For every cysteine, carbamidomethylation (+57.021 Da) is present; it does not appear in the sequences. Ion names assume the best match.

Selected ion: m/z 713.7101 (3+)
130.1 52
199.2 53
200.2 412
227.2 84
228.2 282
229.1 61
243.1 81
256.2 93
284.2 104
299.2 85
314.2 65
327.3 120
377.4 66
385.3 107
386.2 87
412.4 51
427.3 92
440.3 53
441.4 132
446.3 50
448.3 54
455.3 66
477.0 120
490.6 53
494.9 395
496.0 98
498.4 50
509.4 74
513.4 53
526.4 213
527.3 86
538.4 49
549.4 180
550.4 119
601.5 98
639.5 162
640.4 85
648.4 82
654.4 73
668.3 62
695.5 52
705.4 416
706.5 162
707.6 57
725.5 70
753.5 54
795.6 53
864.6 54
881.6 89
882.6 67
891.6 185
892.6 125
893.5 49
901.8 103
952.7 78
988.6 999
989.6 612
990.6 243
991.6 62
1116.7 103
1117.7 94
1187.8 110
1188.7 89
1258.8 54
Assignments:
448.3 y3+ +CLR
549.4 y4+ +T
648.4 y5+ +V
705.4 y6+ +G
891.6 y7+ +W
446.3 y7++
988.6 y8+ +P
494.9 y8++
1116.7 y9+ +Q
1187.8 y10+ +A
1258.8 y11+ +A
228.2 b2+ +NI
327.3 b3+ +V
455.3 b4+ +Q
526.4 b5+ +A
639.5 b6+ +I
753.5 b7+ +N
881.6 b8+ +Q
441.4 b8++
952.7 b9+ +A
477.0 b9++
509.4 b5-NH3+
864.6 b8-NH3+
200.2 a2+
299.2 a3+
498.4 a5+
527.3 b5+ iso1
640.4 b6+ iso1
706.5 y6+ iso1
892.6 y7+ iso1
989.6 y8+ iso1
1188.7 y10+ iso1
Top candidate: NIVQAINQAAQPWGVTCLR, 99%
Modifications: only the fixed ones
Chemical formula: C93H151N29O27S
Calculated monoisotopic mass: 2138.1055 Da
Precursor mass error: +1.4 ppm
Taxon: Toxoplasma gondii
Order not fixed by the main ion series: N1-I2, C17-R19

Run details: Sample species: Toxoplasma gondii. Cryo-EM structures of the Toxoplasma gondii conoid complexes were determined and conoid proteins identified. Proteomics of isolated conoid preparations (gel-separated, pooled sections) supported protein identification; a single run is deposited. Peptides were generated by digestion with trypsin. Acquired on Orbitrap Eclipse. The fragment scans are low resolution (about ±0.5 m/z).